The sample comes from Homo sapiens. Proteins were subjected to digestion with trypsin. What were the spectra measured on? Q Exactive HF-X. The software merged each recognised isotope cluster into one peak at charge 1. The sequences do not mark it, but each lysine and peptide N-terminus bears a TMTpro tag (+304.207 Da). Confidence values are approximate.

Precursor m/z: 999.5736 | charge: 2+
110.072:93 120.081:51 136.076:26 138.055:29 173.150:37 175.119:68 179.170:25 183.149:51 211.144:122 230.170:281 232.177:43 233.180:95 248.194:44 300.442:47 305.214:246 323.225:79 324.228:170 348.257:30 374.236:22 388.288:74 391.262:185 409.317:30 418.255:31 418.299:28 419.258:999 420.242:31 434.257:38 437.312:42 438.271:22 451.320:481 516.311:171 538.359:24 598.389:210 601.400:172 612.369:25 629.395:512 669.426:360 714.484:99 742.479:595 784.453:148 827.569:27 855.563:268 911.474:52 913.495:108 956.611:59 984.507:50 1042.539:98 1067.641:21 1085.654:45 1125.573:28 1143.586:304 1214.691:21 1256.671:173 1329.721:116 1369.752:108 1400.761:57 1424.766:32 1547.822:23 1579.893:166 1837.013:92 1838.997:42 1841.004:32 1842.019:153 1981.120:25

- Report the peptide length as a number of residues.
  The peptide is 12 residues long.

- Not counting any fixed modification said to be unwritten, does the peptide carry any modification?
  No.

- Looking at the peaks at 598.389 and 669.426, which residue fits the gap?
  The gap comes to 71.037. The residue that fits is alanine (A), residue mass 71.037.

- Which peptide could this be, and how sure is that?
  NPLLITEEDAFK
Certainty: 99%

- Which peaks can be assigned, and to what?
  F immonium (120.08); int. PL-28 (183.15); int. PL (211.14); tag ion (305.21); int. PLL (324.23); a1 (391.26); b1 (419.26); int. PLLI (437.31); y1 (451.32); b2 (516.31); int. PLLIT (538.36); y2 (598.39); a3 (601.40); b3-17 (612.37); b3 (629.40); y3 (669.43); a4 (714.48); b4 (742.48); y4 (784.45); a5 (827.57); b5 (855.56); y5 (913.50); b6 (956.61); y6 (1042.54); b7-18 (1067.64); b7 (1085.65); y7-18 (1125.57); y7 (1143.59); b8 (1214.69); y8 (1256.67); b9 (1329.72); y9 (1369.75); b10 (1400.76); b11 (1547.82); y11 (1579.89)

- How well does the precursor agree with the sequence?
  A theoretical m/z of 999.5738 puts the error at -0.2 ppm.

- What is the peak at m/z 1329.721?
  The peak at m/z 1329.721 is assigned to b9, which represents the first 9 residues (NPLLITEED), charge 1+.